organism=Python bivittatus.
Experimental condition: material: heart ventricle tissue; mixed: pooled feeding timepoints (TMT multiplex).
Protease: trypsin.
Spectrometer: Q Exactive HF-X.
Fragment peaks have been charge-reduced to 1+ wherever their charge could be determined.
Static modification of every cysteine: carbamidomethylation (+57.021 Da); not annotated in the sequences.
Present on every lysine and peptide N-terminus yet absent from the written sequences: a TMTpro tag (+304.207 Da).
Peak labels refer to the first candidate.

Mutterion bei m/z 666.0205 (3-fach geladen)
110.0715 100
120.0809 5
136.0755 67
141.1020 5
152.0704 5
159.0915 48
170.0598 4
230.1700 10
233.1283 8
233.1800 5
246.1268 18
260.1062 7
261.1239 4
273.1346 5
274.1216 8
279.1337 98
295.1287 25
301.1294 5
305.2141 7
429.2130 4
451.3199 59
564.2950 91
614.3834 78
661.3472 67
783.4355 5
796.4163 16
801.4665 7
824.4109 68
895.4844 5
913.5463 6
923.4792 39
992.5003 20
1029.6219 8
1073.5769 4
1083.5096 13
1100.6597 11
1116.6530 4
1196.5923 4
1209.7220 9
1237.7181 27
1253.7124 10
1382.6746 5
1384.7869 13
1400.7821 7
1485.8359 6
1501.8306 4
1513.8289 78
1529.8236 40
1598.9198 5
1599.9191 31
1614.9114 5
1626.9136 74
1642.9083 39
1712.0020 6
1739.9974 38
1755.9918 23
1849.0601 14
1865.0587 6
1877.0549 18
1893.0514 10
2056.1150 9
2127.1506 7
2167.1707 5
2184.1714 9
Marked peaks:
m/z 451.3199: y1
m/z 614.3834: y2
m/z 913.5463: y4
m/z 1073.5769: y5
m/z 564.2950: b3
m/z 661.3472: b4
m/z 824.4109: b5
m/z 923.4792: b6
m/z 1083.5096: b7
m/z 1196.5923: b8
m/z 1382.6746: b9
m/z 783.4355: y3-NH3
m/z 796.4163: a5
m/z 895.4844: a6
m/z 136.0755: imm(Y)
m/z 159.0915: imm(W)
m/z 305.2141: intact tag
Suggested sequence: GSDPYVCLWYK (confidence 99%)
Mods: only the fixed ones
Molecular formula: C81[13C]14H140N16[15N]4O24S
Theoretical neutral mass: 1995.0421 Da
Matched intensity: 40%
From protein: Cytochrome c oxidase subunit (LOC103052048, A0A9F2W9Y4)
Residues: 48-58